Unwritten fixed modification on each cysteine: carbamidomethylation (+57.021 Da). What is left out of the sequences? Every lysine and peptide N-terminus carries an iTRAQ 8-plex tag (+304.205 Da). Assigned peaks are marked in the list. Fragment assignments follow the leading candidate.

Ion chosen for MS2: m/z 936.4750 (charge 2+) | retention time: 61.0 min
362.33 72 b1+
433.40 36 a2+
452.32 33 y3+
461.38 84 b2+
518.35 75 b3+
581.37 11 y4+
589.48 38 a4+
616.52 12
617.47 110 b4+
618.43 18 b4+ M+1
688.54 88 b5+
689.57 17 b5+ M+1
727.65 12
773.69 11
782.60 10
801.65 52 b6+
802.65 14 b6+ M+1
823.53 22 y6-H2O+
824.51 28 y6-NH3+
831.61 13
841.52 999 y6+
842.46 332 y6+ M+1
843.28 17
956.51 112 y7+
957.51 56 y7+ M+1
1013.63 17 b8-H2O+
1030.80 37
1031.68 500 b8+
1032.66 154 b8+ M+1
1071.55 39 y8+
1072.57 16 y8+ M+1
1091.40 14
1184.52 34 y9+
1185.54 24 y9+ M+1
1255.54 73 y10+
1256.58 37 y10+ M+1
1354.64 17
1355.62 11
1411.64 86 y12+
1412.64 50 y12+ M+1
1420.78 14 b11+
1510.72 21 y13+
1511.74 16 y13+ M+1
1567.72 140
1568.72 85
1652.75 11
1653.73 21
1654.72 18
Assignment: GVGVALDDPYENYR, probability 99%
Mods: only the fixed ones
Molecular formula: C76[13C]7H126N21[15N]O27
Theoretical neutral mass: 1870.9368 Da
Intensity explained: 88%
Cleavages seen: 10 of 13
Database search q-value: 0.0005
From protein: Calcium homeostasis endoplasmic reticulum protein (Cherp, D3ZAX5)
Position in protein: 898-911
Order not fixed by the main ion series: P9-Y10, N12-R14

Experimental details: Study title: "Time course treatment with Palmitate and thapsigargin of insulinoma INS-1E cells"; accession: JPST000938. Sample species: Rattus rattus. The sample: material: INS-1E insulinoma cells; strain: INS-1E. The protease used was trypsin. Data were collected with CID fragmentation on LTQ Orbitrap Velos. The fragment scans are low resolution (about ±0.5 m/z).